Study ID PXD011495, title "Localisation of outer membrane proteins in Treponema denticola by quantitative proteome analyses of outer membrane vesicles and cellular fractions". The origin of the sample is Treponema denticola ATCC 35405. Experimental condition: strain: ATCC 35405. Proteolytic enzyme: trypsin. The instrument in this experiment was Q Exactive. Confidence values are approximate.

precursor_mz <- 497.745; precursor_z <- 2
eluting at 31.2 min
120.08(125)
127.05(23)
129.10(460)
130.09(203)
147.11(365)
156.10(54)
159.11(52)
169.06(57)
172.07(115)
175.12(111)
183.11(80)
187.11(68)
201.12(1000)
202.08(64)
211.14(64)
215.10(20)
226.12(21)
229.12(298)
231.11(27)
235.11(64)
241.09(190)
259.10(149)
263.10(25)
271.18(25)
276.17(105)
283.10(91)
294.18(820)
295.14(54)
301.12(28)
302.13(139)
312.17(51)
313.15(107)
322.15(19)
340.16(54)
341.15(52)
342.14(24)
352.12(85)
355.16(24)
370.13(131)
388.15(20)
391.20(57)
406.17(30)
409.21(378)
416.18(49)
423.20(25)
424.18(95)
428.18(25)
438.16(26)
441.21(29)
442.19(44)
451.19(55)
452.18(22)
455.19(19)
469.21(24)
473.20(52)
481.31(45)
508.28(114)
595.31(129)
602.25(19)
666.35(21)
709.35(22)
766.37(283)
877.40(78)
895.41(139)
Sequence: VEGNSVDFK
Confidence in the match: very strong, 99%
Mods: none
Molecular formula: C43H67N11O16
Theoretical neutral mass: 993.4767 Da
Intensity explained: 78%
Protein's organism: Treponema denticola
Order taken from the database: none
Peak identities: Imm-F at 120.08; y(1)-H2O at 129.10; y(1)-NH3 at 130.09; y(1) at 147.11; SV-CO internal at 159.11; GN internal at 172.07; SV internal at 187.11; a(2) at 201.12; NS internal at 202.08; VD internal at 215.10; b(2) at 229.12; DF-CO internal at 235.11; GNS-H2O internal at 241.09; GNS internal at 259.10; DF internal at 263.10; y(2)-H2O at 276.17; EGN-H2O internal at 283.10; y(2) at 294.18; EGN internal at 301.12; SVD internal at 302.13; EGNS internal at 388.15; y(3)-H2O at 391.20; y(3) at 409.21; NSVD internal at 416.18; b(5)-H2O at 469.21; y(4) at 508.28; y(5) at 595.31; y(6) at 709.35; y(7) at 766.37; y(8)-H2O at 877.40; y(8) at 895.41